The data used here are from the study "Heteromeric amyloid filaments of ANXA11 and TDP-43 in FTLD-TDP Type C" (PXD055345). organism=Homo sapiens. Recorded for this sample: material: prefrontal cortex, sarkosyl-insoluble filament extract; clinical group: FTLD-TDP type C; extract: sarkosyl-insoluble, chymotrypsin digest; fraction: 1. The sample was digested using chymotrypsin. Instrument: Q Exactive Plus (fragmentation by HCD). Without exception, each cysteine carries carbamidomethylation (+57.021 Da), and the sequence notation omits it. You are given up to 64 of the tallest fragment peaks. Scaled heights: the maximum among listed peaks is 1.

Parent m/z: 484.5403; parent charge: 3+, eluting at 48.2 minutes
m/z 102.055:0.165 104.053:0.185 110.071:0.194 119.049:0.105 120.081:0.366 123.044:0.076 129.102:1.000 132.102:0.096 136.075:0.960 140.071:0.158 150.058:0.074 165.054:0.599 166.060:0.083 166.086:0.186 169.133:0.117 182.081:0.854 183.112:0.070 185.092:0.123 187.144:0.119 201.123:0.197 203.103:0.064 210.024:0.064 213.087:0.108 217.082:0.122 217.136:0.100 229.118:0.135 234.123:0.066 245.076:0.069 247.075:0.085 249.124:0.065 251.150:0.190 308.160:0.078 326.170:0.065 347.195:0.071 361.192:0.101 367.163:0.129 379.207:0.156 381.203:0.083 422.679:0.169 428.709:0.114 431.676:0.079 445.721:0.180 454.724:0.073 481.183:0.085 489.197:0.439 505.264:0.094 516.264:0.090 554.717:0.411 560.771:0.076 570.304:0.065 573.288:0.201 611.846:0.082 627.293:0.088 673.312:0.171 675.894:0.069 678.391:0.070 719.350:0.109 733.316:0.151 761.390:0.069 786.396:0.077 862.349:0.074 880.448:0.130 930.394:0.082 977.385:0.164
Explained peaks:
166.09 → y1 +F
379.21 → y3 +GR
516.26 → y4 +H
573.29 → y5 +G
733.32 → y6 +C
367.16 → y6^2+
977.39 → y8 +DE
489.20 → y8^2+
554.72 → y9^2+ +M
422.68 → y7-H2O^2+
213.09 → b2-H2O
326.17 → b3-H2O
102.06 → a1
203.10 → a2
104.05 → imm. M
110.07 → imm. H
120.08 → imm. F
Likeliest peptide: ETIMDECGHGRF
Match probability: 0.99
Close rivals: -
Mods: only the fixed ones; Calculated mass: 1450.5969 Da; Mass error: +1.5 ppm; Intensity explained: 30%; Cleavages seen: 7 of 11; Protein's organism: Homo sapiens; Measured neutral mass: 1450.599 Da; Residues the ladder does not order: E1-I3, D5-E6, G10-R11